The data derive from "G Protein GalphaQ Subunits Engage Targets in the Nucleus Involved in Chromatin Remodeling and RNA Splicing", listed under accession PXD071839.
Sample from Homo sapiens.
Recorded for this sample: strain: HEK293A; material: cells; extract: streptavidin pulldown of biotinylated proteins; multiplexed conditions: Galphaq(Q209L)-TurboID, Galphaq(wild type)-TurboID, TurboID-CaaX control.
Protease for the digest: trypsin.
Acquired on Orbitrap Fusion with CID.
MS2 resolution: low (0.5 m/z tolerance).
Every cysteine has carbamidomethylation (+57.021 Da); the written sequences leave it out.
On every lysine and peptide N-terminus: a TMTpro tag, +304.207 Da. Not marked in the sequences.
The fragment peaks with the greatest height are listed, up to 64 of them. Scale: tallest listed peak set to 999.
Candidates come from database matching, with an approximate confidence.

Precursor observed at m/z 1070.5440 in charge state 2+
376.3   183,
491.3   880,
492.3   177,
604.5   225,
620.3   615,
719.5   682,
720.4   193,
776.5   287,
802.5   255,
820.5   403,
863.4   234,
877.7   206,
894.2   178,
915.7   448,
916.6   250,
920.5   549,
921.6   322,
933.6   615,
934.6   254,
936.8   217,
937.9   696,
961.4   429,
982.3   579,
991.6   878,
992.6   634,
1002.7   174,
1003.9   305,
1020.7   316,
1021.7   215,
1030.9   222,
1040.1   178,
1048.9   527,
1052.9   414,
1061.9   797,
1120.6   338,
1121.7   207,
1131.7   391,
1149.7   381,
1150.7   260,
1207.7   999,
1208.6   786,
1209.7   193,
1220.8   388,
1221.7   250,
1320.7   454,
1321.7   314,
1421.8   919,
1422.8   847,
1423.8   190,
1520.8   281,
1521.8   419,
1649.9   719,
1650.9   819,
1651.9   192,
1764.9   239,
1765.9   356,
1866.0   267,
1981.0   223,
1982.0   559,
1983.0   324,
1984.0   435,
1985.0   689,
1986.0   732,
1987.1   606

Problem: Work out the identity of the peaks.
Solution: y8 776.5; y9 +S 863.4; y10 +G 920.5; y11 +A 991.6; y12 +E 1120.6; y13 +S 1207.7; y14 +L 1320.7; y15 +T 1421.8; y16 +V 1520.8; y17 +E 1649.9; y18 +D 1764.9; b1 +A 376.3; b2 +D 491.3; b3 +E 620.3; b4 +V 719.5; b5 +T 820.5; b6 +L 933.6; b7 +S 1020.7; b8 +E 1149.7; b9 +A 1220.8; b5-18 802.5; b7-18 1002.7; b8-18 1131.7; y6 or y13(2+) 604.5; prec-18(2+) 1061.9; b2 iso1 492.3; b4 iso1 720.4; y10 iso1 921.6; b6 iso1 934.6; y11 iso1 992.6; b7 iso1 1021.7; b8 iso1 1150.7; y13 iso1 1208.6; b9 iso1 1221.7; y14 iso1 1321.7; y15 iso1 1422.8; y17 iso1 1650.9

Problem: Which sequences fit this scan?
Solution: ADEVTLSEAGSTAGAAETR
Assignment confidence: confident

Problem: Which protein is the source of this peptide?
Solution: Paralemmin-1 (PALM, O75781), residues 239 to 257.

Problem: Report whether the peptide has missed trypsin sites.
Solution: Count: 0.

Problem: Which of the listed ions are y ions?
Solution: y8, y9, y10, y11, y12, y13, y14, y15, y16, y17 and y18.